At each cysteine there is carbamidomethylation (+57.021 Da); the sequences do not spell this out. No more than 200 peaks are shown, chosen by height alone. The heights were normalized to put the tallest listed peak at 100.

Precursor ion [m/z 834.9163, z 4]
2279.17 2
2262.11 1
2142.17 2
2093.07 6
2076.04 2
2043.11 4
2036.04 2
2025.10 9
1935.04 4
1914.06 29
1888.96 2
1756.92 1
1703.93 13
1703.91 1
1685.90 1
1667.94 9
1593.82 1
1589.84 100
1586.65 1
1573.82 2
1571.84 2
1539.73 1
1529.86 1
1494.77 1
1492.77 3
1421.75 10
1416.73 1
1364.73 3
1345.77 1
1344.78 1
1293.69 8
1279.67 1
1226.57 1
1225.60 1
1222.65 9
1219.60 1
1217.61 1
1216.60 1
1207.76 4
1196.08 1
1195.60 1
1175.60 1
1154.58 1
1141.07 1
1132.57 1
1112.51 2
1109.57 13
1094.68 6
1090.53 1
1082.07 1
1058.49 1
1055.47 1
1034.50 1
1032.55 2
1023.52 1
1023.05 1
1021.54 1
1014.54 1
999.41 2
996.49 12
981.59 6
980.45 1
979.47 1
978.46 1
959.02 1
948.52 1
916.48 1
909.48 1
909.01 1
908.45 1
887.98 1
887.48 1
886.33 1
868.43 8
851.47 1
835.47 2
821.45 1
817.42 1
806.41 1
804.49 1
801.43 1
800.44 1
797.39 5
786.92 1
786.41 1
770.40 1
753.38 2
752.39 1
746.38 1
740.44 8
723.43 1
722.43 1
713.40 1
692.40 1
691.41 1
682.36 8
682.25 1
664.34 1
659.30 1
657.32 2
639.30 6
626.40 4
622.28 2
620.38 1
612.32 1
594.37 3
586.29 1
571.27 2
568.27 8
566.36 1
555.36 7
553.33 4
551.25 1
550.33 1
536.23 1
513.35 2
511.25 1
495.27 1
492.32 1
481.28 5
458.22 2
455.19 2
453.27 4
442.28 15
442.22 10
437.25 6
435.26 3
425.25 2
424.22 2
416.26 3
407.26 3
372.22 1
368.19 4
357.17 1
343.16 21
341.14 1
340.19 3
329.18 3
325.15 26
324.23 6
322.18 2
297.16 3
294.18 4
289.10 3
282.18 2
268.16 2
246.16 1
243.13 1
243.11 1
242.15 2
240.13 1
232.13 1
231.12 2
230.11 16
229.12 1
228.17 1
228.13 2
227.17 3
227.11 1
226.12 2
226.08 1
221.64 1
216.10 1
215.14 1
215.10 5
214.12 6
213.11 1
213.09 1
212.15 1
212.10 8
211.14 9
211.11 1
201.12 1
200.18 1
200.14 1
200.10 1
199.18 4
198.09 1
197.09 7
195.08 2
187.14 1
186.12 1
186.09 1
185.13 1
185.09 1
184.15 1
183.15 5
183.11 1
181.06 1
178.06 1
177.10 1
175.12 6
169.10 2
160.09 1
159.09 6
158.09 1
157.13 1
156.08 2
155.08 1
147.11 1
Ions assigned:
- 442.28: y4
- 740.44: y7
- 568.27: b6-H2O
- 555.36: y5
- 159.09: Imm-W
- 2093.07: y19
- 981.59: y9
- 175.12: y1
- 1094.68: y10
- 639.30: b7-H2O
- 626.40: y6
- 1207.76: y11
- 2279.17: y20
- 2076.04: y19-NH3
- 1888.96: y17
- 657.32: b7
- 753.38: b8-NH3
- 455.19: b5-H2O
- 2036.04: y18
- 425.25: y4-NH3
- 341.14: b4-H2O
- 770.40: b8
- 752.39: b8-H2O
- 851.47: y8-NH3
- 586.29: b6
- 1195.60: y21-NH3++
- 2262.11: y20-NH3
- 1756.92: y16-NH3
- 221.64: y4++
- 213.09: b2-H2O
- 1058.49: b10
- 821.45: y15-NH3++
- 887.48: y16++
- 158.09: y1-NH3
- 1226.57: b11-H2O
- 160.09: Imm-W M+1
- 887.98: y16++ M+1
Candidates, best first:
* ETGANLAICQWGFDDEANHLLLQNALPAVR: very likely, 90%
Theoretical neutral mass: 3335.6357 Da | Mass error: +0.1 ppm | Share of listed intensity explained: 17% | Bond coverage: 16 of 29 | Protein match: T-complex protein 1 subunit epsilon (Cct5, G3H7K5) | Protein positions: 294-323 | Species: Cricetulus griseus | Measured neutral mass: 3335.636 Da | Residues the ladder does not order: E1-L6, C9-Q10, D15-H19, L22-Q23, P27-V29

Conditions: Organism: Cricetulus griseus. Recorded for this sample: strain: CHO cells; material: cells; extract: membrane fraction. The proteins underwent trypsin digestion. For these measurements the instrument was Q Exactive HF. The peak lists were processed by MaxQuant, which moves fragments of known charge to their 1+ m/z.